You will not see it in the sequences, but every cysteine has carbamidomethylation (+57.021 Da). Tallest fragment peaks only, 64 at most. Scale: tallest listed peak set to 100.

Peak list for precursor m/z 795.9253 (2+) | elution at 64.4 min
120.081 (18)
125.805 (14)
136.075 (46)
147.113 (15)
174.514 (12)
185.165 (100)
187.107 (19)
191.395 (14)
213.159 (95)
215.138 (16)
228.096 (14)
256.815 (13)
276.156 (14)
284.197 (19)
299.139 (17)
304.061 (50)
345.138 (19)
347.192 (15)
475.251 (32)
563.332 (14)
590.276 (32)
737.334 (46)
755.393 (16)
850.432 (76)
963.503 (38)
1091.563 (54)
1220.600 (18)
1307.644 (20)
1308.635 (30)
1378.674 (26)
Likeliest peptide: VLASEGAILFDGAAEK [confident, 99%]
Elemental formula: C71H115N17O24
Precursor error: +3.7 ppm
Backbone bonds with an ion: 12 of 15
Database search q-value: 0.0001
Neutral mass: 1589.836 Da
Residues whose order the peaks leave open: V1-L2, G6-A7, G12-A13
Fragment ions:
* 120.081 = imm F
* 147.113 = y1
* 185.165 = a2
* 213.159 = b2
* 276.156 = y2
* 284.197 = b3
* 345.138 = internal ASEG
* 347.192 = y3
* 475.251 = y5
* 590.276 = y6
* 737.334 = y7
* 850.432 = y8
* 963.503 = y9
* 1091.563 = y11
* 1220.600 = y12
* 1307.644 = y13
* 1378.674 = y14

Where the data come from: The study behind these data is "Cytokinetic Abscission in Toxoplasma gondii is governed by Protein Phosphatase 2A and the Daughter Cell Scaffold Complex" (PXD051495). The biological material was derived from Toxoplasma gondii. The peptides come from proteins digested with trypsin. Instrument | Q Exactive HF.